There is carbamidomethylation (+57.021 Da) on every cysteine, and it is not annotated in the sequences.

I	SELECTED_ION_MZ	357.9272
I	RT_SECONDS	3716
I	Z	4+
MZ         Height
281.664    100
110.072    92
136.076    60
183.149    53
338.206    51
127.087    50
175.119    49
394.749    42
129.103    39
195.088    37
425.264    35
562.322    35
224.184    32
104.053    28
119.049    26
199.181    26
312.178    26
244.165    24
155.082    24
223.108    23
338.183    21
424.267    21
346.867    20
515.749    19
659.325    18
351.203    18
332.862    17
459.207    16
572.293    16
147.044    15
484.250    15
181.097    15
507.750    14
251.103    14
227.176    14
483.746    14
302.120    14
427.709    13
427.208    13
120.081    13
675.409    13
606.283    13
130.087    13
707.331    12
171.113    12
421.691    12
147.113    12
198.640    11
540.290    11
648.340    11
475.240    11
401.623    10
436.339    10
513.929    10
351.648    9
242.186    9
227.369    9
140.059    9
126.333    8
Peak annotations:
175.12  y1
338.18  y2
475.24  y3
606.28  y4
707.33  y5
507.75  y8^2
302.12  b3
351.20  b4-64
104.05  imm. M
110.07  imm. H
136.08  imm. Y
Matches:
* M[Oxidation]GPILGHTMHYR, probability 0.45
* MGPILGHTM[Oxidation]HYR, probability 0.45
Observed mass: 1427.680 Da

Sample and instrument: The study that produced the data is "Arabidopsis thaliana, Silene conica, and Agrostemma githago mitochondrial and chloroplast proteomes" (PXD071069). Sample details: organism: Arabidopsis thaliana; strain: Col-0; material: purified chloroplasts from rosette leaves; time: about 9 weeks after sowing; medium: potting mix, short day (10 h light); extract: PreOmics iST lysis, S-trap tryptic digest. Digestion was done with trypsin. Mass spectrometer: Q Exactive HF. Fragmentation method: HCD.